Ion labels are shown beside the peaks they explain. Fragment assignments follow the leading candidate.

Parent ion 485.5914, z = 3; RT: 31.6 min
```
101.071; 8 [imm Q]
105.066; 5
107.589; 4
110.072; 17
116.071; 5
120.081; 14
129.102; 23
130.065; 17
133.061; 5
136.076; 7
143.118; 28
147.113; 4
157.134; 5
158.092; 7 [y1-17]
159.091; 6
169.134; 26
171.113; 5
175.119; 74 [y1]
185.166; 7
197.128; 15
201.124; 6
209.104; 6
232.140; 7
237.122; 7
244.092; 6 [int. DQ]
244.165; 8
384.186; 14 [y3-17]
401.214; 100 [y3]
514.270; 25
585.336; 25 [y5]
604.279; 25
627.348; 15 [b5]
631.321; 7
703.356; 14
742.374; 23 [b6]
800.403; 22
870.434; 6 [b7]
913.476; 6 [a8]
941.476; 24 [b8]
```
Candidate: LRDEIDQALPER
Conf.: 0.99
Chemical formula: C61H103N19O22
Precursor mass error: -0.1 ppm
Bond coverage: 6 of 11
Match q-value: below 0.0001

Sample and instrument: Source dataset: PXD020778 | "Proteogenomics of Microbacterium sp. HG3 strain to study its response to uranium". This one is from Microbacterium sp. Sample conditions: strain: HG3. For digestion, trypsin was used. The instrument was Q Exactive HF.